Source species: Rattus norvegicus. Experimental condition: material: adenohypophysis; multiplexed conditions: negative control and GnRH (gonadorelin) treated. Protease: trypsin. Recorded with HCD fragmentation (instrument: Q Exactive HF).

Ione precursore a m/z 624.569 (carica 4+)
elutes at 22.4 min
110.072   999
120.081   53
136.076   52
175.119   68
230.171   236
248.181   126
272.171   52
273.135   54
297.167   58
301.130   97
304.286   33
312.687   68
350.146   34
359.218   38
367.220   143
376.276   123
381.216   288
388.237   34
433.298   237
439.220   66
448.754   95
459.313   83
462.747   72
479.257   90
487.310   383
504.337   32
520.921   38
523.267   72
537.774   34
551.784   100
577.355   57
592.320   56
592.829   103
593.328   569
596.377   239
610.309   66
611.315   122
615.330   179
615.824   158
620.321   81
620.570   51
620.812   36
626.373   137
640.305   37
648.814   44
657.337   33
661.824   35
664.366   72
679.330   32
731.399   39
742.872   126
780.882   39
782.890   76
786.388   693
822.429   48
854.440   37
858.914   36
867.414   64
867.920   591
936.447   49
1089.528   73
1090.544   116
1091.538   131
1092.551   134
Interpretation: (tmt)-TGVHHYSGNNIELGTAC(cam)GK(tmt) with a sodium ion in place of a proton (+21.982 Da) (unlocalised)
Confidence in the match: 90%
Alternative assignments: none close
Interpreted peaks: 110.07 = imm(H) | 136.08 = imm(Y) | 230.17 = tag ion | 273.14 = int HY-CO | 297.17 = y3(2+) | 301.13 = int HY | 312.69 = b4(2+) | 376.28 = y1 | 381.22 = b5(2+) | 388.24 = b2 | 433.30 = y2 | 459.31 = a3 | 462.75 = b6(2+) | 487.31 = b3 | 520.92 = b12(3+) | 593.33 = y3 | 640.31 = b10-NH3(2+) | 648.81 = b10(2+) | 657.34 = y10(2+) | 664.37 = y4 | 742.87 = y12(2+) | 780.88 = b12(2+) | 786.39 = y13(2+) | 822.43 = y6 | 858.91 = y14-H2O(2+) | 867.92 = y14(2+) | 936.45 = y15(2+)